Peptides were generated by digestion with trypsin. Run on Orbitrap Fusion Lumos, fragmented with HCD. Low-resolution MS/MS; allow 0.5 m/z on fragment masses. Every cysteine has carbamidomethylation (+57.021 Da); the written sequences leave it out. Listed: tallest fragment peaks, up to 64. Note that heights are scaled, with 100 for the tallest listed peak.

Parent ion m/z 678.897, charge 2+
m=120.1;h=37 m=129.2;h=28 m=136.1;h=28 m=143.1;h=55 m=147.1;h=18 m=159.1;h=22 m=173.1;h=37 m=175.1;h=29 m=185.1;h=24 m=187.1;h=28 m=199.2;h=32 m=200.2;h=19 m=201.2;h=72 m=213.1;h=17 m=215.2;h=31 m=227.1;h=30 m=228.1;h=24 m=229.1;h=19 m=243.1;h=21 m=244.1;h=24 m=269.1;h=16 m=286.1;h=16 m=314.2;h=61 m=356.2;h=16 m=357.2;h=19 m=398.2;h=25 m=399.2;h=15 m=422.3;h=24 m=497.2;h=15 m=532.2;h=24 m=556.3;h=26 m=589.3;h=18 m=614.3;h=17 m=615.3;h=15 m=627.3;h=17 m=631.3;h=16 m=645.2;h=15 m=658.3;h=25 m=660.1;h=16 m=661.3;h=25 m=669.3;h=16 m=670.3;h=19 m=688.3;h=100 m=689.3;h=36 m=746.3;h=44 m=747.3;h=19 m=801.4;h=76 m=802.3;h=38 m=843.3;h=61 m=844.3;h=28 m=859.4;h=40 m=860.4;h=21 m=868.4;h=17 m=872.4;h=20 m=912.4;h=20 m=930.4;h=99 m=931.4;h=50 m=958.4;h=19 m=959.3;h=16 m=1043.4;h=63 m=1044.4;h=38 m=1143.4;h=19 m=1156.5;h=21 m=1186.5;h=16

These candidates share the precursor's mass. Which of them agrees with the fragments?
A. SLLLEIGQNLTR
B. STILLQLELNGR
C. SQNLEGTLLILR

A = SLLLEIGQNLTR. Matched b and y fragment ions: 11 for A, 1 for B and 3 for C.

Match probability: 99%
Fragment assignments:
* 173.1 = a2
* 175.1 = y1
* 201.2 = b2
* 286.1 = a3
* 314.2 = b3
* 556.3 = b5
* 614.3 = y5-NH3
* 631.3 = y5
* 669.3 = b6
* 688.3 = y6
* 689.3 = y6 13C
* 801.4 = y7
* 802.3 = y7 13C
* 912.4 = y8-H2O
* 930.4 = y8
* 931.4 = y8 13C
* 1043.4 = y9
* 1044.4 = y9 13C
* 1156.5 = y10